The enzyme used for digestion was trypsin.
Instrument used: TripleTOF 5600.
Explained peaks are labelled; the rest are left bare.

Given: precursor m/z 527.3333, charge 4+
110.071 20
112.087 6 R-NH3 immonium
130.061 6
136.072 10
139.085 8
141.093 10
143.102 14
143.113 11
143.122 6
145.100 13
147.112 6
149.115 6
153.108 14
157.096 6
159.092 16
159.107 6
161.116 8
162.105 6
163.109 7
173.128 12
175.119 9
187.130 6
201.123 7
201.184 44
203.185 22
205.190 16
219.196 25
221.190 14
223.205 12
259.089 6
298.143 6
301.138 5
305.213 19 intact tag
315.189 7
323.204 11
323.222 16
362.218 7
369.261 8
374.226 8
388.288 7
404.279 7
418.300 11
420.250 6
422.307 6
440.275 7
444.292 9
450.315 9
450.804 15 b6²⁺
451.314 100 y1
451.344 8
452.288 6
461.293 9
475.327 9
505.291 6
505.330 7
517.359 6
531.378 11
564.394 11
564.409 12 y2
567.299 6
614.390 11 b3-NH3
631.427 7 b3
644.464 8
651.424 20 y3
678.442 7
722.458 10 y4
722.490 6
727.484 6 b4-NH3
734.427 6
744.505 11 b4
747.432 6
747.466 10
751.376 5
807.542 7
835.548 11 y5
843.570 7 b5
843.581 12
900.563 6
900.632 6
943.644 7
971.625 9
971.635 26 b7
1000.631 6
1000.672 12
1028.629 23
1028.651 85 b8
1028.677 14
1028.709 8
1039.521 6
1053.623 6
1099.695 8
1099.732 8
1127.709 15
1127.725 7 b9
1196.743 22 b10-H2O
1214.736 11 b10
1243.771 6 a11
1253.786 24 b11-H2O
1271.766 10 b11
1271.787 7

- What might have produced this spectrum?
  1. [+304.2054]-RVAIVGAGVSGLASIK[+304.2054]: 99%